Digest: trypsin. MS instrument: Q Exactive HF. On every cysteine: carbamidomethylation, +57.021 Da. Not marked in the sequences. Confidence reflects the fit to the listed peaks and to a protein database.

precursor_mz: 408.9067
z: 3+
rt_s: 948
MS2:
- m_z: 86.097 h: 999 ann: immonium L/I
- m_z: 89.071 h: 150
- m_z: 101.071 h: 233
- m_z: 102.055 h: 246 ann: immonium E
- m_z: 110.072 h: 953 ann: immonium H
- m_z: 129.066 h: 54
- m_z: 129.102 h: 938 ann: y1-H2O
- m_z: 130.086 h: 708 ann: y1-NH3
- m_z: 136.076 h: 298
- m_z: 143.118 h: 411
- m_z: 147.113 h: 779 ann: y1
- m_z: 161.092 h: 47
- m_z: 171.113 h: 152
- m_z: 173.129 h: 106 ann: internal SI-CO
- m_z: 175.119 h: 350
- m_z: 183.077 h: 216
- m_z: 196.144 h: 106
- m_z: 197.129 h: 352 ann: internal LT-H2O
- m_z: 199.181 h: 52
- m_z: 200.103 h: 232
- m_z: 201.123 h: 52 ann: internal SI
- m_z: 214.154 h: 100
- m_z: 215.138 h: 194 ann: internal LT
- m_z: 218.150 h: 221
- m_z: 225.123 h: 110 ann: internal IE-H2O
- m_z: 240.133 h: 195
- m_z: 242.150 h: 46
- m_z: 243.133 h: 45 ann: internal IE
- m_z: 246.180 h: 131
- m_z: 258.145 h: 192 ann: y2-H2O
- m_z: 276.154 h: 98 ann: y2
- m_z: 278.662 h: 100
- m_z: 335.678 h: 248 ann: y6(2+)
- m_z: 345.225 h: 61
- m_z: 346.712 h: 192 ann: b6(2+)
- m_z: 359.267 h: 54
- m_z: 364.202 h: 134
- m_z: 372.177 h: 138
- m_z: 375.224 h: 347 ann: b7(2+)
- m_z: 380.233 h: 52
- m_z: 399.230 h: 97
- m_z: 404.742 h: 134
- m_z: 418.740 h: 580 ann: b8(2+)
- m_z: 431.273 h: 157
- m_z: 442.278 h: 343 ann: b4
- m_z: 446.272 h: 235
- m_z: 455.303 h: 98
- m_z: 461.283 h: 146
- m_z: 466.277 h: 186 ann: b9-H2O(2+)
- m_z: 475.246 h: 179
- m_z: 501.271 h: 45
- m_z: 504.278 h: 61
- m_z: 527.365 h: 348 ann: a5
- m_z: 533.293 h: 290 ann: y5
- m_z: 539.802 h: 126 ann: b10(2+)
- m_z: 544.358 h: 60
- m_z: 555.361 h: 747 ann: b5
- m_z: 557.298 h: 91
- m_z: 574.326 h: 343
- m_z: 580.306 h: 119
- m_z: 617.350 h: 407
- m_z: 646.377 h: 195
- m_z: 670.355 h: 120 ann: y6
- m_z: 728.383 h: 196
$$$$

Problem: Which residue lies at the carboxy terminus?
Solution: Lysine, K.

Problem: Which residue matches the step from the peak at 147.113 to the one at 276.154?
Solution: The gap amounts to 129.041; the matching residue is glutamate (E) at residue mass 129.043.

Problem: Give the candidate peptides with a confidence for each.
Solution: RLTALHGSIEK
Est. probability: 99%

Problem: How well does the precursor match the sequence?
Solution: The expected m/z is 408.9068, making the error -0.3 ppm.

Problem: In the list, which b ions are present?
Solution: b4, b5, b6, b7, b8 and b10.